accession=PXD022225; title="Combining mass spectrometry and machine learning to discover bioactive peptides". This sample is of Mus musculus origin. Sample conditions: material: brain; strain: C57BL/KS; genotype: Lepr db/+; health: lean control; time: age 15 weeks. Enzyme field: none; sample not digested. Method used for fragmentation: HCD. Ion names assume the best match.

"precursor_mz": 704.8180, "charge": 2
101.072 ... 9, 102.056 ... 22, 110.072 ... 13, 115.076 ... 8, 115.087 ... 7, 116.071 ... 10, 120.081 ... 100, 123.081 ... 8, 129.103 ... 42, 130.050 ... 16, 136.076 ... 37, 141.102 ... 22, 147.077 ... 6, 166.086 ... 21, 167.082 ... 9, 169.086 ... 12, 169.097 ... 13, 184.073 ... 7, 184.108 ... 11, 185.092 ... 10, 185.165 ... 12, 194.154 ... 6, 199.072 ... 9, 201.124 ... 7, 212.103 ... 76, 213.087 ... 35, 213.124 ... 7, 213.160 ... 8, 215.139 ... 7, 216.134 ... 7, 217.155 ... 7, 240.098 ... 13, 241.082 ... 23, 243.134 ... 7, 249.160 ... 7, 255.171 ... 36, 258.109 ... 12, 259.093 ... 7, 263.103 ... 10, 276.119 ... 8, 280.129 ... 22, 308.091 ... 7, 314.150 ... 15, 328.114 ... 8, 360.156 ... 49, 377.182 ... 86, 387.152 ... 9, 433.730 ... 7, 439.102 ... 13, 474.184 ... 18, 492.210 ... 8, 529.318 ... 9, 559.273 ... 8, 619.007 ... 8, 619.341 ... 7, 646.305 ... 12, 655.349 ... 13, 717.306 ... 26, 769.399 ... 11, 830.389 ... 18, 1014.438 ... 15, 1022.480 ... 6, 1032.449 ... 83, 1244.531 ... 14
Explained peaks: 166.086 (y1 +F) | 280.129 (y2 +N) | 377.182 (y3 +P) | 492.210 (y4 +D) | 1022.480 (y9) | 130.050 (b1 +[Acetyl]-S) | 259.093 (b2 +E) | 387.152 (b3 +Q) | 474.184 (b4 +S) | 717.306 (b6 +KD) | 830.389 (b7 +L) | 1032.449 (b9 +SD) | 263.103 (y2-NH3) | 360.156 (y3-NH3) | 241.082 (b2-H2O) | 1014.438 (b9-H2O) | 102.056 (a1) | 184.108 (int(PN-CO)) | 185.092 (int(DP-CO)) | 201.124 (int(LS)) | 212.103 (int(PN)) | 213.087 (int(DP)) | 216.134 (int(SK)) | 240.098 (int(EQ-H2O)) | 258.109 (int(EQ)) | 101.072 (imm Q) | 120.081 (imm F)
Sequence: [Acetyl]-SEQSKDLSDPNF
ID confidence: near certain
Lower-ranked matches: none in contention
Modified residues: acetylation on the N-terminus
Precursor error: +4.3 ppm
Matched intensity: 62%
Backbone bonds with an ion: 10 of 11
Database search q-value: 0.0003
From protein: Necdin (Ndn, P25233)
Organism: Mus musculus
Precursor neutral mass: 1407.621 Da